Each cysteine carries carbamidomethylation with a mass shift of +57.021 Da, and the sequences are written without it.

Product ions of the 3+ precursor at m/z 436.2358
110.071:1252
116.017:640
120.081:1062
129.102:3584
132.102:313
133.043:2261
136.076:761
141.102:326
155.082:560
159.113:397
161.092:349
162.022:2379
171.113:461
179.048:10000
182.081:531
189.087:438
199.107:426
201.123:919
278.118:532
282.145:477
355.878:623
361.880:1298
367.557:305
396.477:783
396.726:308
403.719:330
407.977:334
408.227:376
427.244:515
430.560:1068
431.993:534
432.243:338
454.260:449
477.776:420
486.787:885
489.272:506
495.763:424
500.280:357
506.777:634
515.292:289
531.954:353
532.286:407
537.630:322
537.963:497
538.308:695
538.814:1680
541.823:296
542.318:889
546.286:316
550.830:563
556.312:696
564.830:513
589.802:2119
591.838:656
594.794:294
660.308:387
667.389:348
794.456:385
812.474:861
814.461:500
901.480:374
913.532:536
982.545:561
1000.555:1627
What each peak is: 120.081 (imm(F)) | 133.043 (imm(C(cam))) | 179.048 (y1) | 199.107 (b2-NH3) | 278.118 (y2) | 430.560 (prec-NH3³⁺) | 495.763 (y8²⁺) | 506.777 (b9-NH3²⁺) | 515.292 (b9²⁺) | 546.286 (y9²⁺) | 556.312 (b10-NH3²⁺) | 564.830 (b10²⁺) | 589.802 (y10²⁺) | 667.389 (b6)
Assignment: KSTPRPKFSVC [99%]
PTMs: only the fixed ones
Theoretical neutral mass: 1305.6863 Da
Precursor error: -0.6 ppm
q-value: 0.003
Protein's organism: Homo sapiens
Observed mass: 1305.686 Da
Order not shown by the fragments: P4-P6, K7-S9

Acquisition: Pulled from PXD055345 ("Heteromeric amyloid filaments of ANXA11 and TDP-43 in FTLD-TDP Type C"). Derived from Homo sapiens. Sample details: material: prefrontal cortex, sarkosyl-insoluble filament extract; clinical group: FTLD-TDP type C; extract: sarkosyl-insoluble, chymotrypsin digest; fraction: 3. Peptides were produced with chymotrypsin as the protease. Spectra from Q Exactive Plus, fragmentation method HCD.